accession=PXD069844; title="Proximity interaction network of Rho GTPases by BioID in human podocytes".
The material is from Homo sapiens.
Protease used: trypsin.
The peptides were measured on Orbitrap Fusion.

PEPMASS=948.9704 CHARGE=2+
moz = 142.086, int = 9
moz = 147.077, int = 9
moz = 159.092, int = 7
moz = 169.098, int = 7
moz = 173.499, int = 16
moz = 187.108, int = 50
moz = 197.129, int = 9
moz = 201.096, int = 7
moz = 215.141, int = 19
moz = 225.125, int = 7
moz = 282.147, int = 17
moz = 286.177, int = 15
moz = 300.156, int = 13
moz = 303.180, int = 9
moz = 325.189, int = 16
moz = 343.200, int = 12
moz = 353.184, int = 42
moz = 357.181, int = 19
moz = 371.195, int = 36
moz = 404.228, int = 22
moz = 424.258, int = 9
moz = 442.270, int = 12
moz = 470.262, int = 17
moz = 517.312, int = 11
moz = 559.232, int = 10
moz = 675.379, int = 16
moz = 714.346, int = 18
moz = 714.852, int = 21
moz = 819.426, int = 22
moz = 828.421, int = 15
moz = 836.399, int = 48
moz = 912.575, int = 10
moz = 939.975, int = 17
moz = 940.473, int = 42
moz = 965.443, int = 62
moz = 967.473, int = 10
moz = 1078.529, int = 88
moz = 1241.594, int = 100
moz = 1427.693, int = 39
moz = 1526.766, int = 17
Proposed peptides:
1) EIGAVK[Carboxymethyl]YLEC[Carboxymethyl]SALTQR, likely
Observed mass: 1895.926 Da
Assigned peaks: a2 215.141; b2-H2O 225.125; b3-H2O 282.147; VK[Carboxymethyl] internal 286.177; b3 300.156; y2 303.180; a4 343.200; b4-H2O 353.184; b4 371.195; y3 404.228; a5 442.270; b5 470.262; y4 517.312; y6 675.379; y11++ 714.346; y11++ 13C 714.852; b7 819.426; y7 836.399; p-H2O++ 939.975; p-NH3++ 940.473; y8 965.443; y9 1078.529; y10 1241.594; y11 1427.693; y12 1526.766